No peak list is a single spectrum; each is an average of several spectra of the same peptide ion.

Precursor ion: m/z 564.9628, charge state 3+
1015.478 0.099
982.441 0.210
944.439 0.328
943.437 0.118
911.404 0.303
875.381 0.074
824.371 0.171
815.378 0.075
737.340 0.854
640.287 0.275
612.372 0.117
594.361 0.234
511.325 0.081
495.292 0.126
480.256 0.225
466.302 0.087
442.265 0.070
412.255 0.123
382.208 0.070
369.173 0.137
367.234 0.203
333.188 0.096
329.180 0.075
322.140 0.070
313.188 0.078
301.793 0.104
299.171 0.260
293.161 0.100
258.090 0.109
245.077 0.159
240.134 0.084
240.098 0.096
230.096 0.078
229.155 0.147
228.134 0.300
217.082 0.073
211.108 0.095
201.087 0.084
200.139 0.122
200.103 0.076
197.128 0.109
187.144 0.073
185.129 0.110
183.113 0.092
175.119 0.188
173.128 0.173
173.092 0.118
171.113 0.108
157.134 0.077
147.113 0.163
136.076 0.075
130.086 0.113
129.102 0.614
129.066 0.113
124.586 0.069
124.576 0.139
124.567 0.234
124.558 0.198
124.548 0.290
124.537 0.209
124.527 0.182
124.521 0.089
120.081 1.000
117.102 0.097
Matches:
1) VQALVTVASSPC(cam)FSAR, probability 0.99
Mods: carbamidomethylation on C12
Matched intensity: 50%
Backbone bonds with an ion: 13 of 15
Protein's organism: Escherichia coli
Interpreted peaks:
- immonium F, 120.081
- y6, 737.340
- y8, 911.404
- b2, 228.134
- y5, 640.287
- b3, 299.171
- b6-H2O, 594.361
- y4, 480.256
- y9, 982.441
- y1, 175.119
- y7, 824.371
- y6++, 369.173
- b4, 412.255
- a2, 200.139
- b6, 612.372
- internal AL, 185.129
- internal PC(cam), 258.090
- internal VA, 171.113
- y3, 333.188
- b2-NH3, 211.108
- b5, 511.325
- internal PC(cam)-CO, 230.096
- internal QAL, 313.188
- internal AL-CO, 157.134
- internal QA, 200.103

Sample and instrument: Sample origin: Escherichia coli. Acquired with HCD fragmentation.